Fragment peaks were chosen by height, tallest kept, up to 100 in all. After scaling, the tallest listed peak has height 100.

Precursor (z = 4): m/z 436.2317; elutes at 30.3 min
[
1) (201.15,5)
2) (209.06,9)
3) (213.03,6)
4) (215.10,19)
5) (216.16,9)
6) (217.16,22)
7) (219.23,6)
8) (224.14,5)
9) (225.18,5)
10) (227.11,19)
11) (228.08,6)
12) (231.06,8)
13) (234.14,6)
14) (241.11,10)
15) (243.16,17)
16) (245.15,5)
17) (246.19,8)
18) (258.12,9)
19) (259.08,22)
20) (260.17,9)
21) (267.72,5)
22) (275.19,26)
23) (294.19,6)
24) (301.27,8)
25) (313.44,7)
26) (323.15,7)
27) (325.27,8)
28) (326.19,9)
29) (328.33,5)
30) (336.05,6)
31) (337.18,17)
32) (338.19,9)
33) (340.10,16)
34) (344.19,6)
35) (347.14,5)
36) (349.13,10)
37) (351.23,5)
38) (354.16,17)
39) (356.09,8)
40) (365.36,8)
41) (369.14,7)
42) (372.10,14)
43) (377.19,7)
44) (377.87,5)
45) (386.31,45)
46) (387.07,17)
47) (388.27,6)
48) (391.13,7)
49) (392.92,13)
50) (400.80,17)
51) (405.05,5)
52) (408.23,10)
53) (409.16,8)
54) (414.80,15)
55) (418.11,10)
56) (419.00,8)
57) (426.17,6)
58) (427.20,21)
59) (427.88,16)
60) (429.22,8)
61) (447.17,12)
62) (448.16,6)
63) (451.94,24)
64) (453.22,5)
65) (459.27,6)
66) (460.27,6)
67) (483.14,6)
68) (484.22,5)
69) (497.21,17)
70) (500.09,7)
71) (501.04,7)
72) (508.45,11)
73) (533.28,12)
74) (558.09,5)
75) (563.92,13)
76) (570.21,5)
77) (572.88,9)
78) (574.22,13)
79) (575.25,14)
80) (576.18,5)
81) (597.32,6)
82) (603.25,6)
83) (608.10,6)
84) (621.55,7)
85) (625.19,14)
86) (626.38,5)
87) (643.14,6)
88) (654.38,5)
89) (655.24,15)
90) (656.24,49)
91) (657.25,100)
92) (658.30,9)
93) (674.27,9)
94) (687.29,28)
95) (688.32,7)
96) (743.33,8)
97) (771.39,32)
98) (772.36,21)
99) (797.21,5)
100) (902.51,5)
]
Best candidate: EEIEPEIMPVKGDKK, 99%
Modified residues: none; Molecular formula: C76H128N18O26S; Theoretical neutral mass: 1740.8968 Da; Error: +0.5 ppm; Bond coverage: 10 of 14; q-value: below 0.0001; Source protein: Aspartate-semialdehyde dehydrogenase (asd, Q04797); Position in protein: 181-195; Taxon: Bacillus subtilis; Observed mass: 1740.898 Da
Assignments: a_2 231.06; y_2-NH3 or y_7^3+ 258.12; b_2 259.08; y_2 275.19; b_3 372.10; y_7^2+ 386.31; y_4-H2O 429.22; y_4 447.17; y_8^2+ 451.94; b_4-H2O 483.14; y_9^2+ 508.45; y_10^2+ 572.88; y_5 575.25; y_5 iso1 576.18; y_6-NH3 657.25; y_6-NH3 iso1 658.30; y_6 674.27; y_7 771.39; y_7 iso1 772.36; y_8 902.51

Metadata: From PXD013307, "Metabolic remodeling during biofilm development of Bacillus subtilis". The sample is from Bacillus subtilis subsp. subtilis NCIB 3610 = ATCC 6051 = DSM 10. Sample details: strain: NCIB 3610; material: pellicle biofilm cells; time: 32 h. Enzyme: trypsin. Fragmentation method: HCD. MS2 resolution: low (0.5 m/z tolerance).